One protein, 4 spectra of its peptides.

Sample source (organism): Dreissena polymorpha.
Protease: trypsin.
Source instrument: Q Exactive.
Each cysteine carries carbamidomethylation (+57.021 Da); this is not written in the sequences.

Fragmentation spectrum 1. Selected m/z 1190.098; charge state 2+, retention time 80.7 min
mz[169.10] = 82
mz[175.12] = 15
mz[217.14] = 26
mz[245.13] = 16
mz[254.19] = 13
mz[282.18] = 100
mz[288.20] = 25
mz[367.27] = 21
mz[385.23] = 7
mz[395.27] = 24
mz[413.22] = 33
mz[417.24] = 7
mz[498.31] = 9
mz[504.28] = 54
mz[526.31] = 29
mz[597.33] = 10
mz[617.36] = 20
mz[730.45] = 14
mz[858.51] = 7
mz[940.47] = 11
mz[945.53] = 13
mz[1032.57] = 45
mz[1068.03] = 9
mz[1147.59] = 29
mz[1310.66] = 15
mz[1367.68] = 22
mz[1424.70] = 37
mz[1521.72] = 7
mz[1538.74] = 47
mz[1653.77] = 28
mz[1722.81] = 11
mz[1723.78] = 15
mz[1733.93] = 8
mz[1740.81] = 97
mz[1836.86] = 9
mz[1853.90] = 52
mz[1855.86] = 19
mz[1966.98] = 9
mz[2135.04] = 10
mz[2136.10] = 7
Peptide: MIPAIISDNGGYDSSQLISELR
How sure: 0.99
Explained peaks:
- PA internal, 169.10
- y1, 175.12
- a2, 217.14
- b2, 245.13
- IPA internal, 282.18
- y2, 288.20
- a4, 385.23
- IPAI internal, 395.27
- b4, 413.22
- y3, 417.24
- a5, 498.31
- y4, 504.28
- b5, 526.31
- PAIISD internal, 597.33
- y5, 617.36
- y6, 730.45
- y7, 858.51
- y8, 945.53
- y9, 1032.57
- y20^2, 1068.03
- y10, 1147.59
- y11, 1310.66
- y12, 1367.68
- y13, 1424.70
- y14, 1538.74
- y15, 1653.77
- y16-18, 1722.81
- y16-17, 1723.78
- y16, 1740.81
- y17-17, 1836.86
- y17, 1853.90
- y18, 1966.98
- y20, 2135.04

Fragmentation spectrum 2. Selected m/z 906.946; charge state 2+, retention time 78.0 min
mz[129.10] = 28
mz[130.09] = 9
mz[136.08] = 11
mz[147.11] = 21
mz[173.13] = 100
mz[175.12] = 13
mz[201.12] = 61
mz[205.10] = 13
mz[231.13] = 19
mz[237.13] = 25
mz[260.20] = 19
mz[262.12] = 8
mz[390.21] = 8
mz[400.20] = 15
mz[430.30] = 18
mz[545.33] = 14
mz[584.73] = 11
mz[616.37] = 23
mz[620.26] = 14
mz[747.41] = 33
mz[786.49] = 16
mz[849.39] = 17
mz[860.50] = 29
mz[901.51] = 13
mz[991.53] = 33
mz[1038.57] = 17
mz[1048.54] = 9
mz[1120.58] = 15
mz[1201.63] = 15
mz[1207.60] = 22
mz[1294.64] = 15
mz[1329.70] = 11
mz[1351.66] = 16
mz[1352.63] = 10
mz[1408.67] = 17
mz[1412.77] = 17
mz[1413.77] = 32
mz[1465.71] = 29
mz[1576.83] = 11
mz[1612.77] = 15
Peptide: TVFGGGSSEMLMADAVLK
How sure: 0.99
Explained peaks:
- y1-18, 129.10
- y1-17, 130.09
- y1, 147.11
- a2, 173.13
- b2, 201.12
- FG internal, 205.10
- y2, 260.20
- FGG internal, 262.12
- y4, 430.30
- y5, 545.33
- y6, 616.37
- y7, 747.41
- y8, 860.50
- y9, 991.53
- y10, 1120.58
- y11, 1207.60
- y12, 1294.64
- y13, 1351.66
- y14, 1408.67
- y15, 1465.71
- y16, 1612.77

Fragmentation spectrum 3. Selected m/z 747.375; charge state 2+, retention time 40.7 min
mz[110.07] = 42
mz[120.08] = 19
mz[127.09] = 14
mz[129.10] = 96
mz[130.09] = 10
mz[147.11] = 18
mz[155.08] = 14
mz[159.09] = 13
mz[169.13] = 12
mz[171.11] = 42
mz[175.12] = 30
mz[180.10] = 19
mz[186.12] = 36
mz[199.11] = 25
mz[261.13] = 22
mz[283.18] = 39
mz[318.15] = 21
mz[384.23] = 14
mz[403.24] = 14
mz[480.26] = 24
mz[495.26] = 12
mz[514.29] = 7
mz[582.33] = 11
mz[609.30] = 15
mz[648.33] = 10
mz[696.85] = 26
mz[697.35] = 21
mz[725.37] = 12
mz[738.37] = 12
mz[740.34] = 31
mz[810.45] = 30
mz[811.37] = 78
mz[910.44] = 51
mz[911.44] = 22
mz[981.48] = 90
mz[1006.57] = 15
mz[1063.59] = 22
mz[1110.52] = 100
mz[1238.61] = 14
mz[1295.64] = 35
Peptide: TPGKEAVAMESFAR
How sure: 0.99
Explained peaks:
- immonium F, 120.08
- PG-28 internal, 127.09
- PG internal, 155.08
- a2, 171.11
- y1, 175.12
- GK internal, 186.12
- b2, 199.11
- PGK internal, 283.18
- b4, 384.23
- y4, 480.26
- b5-18, 495.26
- PGKEAV internal, 582.33
- y5, 609.30
- y12^2, 648.33
- y13^2, 696.85
- prec-18^2, 738.37
- y6, 740.34
- y7, 811.37
- y8, 910.44
- y9, 981.48
- y10, 1110.52
- y11, 1238.61
- y12, 1295.64

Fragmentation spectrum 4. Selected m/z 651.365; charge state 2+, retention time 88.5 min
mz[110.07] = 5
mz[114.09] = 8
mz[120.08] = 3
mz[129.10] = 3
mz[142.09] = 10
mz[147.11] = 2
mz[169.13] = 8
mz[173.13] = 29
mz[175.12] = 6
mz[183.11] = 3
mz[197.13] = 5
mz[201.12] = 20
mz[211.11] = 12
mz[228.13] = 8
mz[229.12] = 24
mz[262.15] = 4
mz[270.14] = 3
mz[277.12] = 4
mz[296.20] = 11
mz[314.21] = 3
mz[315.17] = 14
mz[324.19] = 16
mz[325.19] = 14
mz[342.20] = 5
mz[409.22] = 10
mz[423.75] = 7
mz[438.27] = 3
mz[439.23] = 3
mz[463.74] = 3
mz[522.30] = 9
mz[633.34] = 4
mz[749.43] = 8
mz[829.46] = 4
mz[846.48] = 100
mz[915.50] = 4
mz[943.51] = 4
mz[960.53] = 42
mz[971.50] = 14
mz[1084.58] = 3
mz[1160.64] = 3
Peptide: [Acetyl]-VSLNPVQIFSR
How sure: 0.99
Explained peaks:
- a1, 114.09
- immonium F, 120.08
- b1, 142.09
- PV-28 internal, 169.13
- y1, 175.12
- PV internal, 197.13
- a2, 201.12
- b2-18, 211.11
- LN internal, 228.13
- b2, 229.12
- y2, 262.15
- a3, 314.21
- SLN internal, 315.17
- b3-18, 324.19
- LNP internal, 325.19
- b3, 342.20
- y3, 409.22
- y7^2, 423.75
- PVQI internal, 438.27
- NPVQ internal, 439.23
- y4, 522.30
- y5-17, 633.34
- y6, 749.43
- y7-17, 829.46
- y7, 846.48
- y8-17, 943.51
- y8, 960.53
- y10, 1160.64

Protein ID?
CCT-beta (DPMN_052626, A0A9D4CLM0).

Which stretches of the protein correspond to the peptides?
VSLNPVQIFSR (2-12), TVFGGGSSEMLMADAVLK (331-348), TPGKEAVAMESFAR (353-366), MIPAIISDNGGYDSSQLISELR (370-391).

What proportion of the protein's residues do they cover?
Coverage 14% (65/460 residues).